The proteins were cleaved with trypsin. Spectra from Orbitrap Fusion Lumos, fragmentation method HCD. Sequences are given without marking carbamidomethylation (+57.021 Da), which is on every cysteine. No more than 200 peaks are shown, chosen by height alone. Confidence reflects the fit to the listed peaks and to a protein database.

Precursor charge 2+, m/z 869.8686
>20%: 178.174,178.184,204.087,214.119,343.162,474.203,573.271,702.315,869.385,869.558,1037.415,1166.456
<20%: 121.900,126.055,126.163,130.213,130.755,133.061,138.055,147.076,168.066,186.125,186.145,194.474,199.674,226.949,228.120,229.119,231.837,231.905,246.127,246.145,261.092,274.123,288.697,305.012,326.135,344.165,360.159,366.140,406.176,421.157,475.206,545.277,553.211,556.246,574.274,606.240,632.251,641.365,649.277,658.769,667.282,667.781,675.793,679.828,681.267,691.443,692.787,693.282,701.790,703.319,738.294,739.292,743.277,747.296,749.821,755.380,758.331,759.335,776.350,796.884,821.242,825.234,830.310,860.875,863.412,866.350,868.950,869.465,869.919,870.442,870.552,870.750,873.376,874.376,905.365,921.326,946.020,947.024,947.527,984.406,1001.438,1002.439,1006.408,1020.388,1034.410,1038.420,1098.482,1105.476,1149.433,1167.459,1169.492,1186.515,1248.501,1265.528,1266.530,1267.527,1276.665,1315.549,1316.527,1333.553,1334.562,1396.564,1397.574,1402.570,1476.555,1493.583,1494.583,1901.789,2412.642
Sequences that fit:
1) NVEMVEGNQGQM[+15.9949]CIN: 0.99
Mass error: +6.1 ppm
Bonds covered: 13 of 14
Protein: Hexokinase-1 (Hk1, P17710)
Species: Mus musculus
Residues whose order the peaks leave open: N1-V2
Fragment annotation: 474.203 is b4; 573.271 is b5; 343.162 is b3; 1166.456 is y10; 702.315 is b6; 214.119 is b2; 1037.415 is y9; 1001.438 is b9; 1167.459 is y10 M+1; 1333.553 is b12; 406.176 is y3; 186.125 is a2; 738.294 is y6; 1265.528 is y11; 553.211 is y4; 1186.515 is b11; 1493.583 is b13; 1038.420 is y9 M+1; 1149.433 is y10-NH3; 866.350 is y7; 574.274 is b5 M+1; 1020.388 is y9-NH3; 246.145 is y2; 545.277 is a5; 246.127 is int CI-CO; 1334.562 is b12 M+1; 759.335 is b7; 1316.527 is b12-NH3; 274.123 is int CI; 360.159 is int VEM; 1494.583 is b13 M+1; 1476.555 is b13-NH3; 703.319 is b6 M+1; 873.376 is b8; 475.206 is b4 M+1; 1396.564 is y12; 421.157 is int M[+15.9949]CI; 1397.574 is y12 M+1; 1315.549 is b12-H2O; 1169.492 is b11-NH3; 556.246 is b5-NH3; 1266.530 is y11 M+1; 874.376 is b8 M+1; 1248.501 is y11-NH3; 1002.439 is b9 M+1; 739.292 is y6 M+1; 984.406 is b9-NH3; 261.092 is int EM; 681.267 is y5; 1267.527 is y11 M+2; 229.119 is y2-NH3; 326.135 is b3-NH3; 344.165 is b3 M+1; 133.061 is y1